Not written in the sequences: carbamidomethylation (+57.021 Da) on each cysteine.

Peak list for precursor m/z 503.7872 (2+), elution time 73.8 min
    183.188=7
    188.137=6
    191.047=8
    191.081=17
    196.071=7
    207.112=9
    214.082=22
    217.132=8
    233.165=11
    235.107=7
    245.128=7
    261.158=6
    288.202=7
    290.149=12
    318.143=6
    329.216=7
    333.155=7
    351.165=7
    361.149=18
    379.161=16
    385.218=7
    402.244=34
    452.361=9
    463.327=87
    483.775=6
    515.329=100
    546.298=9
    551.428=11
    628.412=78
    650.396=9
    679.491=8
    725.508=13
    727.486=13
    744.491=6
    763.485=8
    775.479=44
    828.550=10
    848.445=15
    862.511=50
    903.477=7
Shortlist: {"[Carbamyl]-TSFLLNLR": "99%"}
Mods: carbamylation on the N-terminus
Elemental formula: C45H75N13O13
Theoretical neutral mass: 1005.5607 Da
Precursor mass error: -0.9 ppm
Intensity explained: 58%
Taxon: Homo sapiens
Stretches of unproven order: L7-R8
Interpreted peaks:
    183.188=7 <?>
    188.137=6 <?>
    191.047=8 <?>
    191.081=17 <?>
    196.071=7 <?>
    207.112=9 <int(SF-CO)>
    214.082=22 <b2-H2O>
    217.132=8 <?>
    233.165=11 <int(FL-CO)>
    235.107=7 <int(SF)>
    245.128=7 <?>
    261.158=6 <int(FL)>
    288.202=7 <y2>
    290.149=12 <?>
    318.143=6 <?>
    329.216=7 <?>
    333.155=7 <?>
    351.165=7 <a3>
    361.149=18 <b3-H2O>
    379.161=16 <b3>
    385.218=7 <y3-NH3>
    402.244=34 <y3>
    452.361=9 <?>
    463.327=87 <?>
    483.775=6 <?>
    515.329=100 <y4>
    546.298=9 <?>
    551.428=11 <?>
    628.412=78 <y5>
    650.396=9 <?>
    679.491=8 <?>
    725.508=13 <?>
    727.486=13 <?>
    744.491=6 <?>
    763.485=8 <?>
    775.479=44 <y6>
    828.550=10 <?>
    848.445=15 <?>
    862.511=50 <y7>
    903.477=7 <?>

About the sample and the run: organism=Homo sapiens. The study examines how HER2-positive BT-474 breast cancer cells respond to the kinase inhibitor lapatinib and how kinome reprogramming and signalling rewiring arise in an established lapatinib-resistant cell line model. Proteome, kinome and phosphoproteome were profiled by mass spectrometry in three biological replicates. Sample conditions: strain: BT-474; material: cultured breast cancer cells; extract: full proteome, hydrophilic strong anion exchange fractionation; fraction: 2. Enzyme used for proteolysis: trypsin. The fragments were produced by HCD.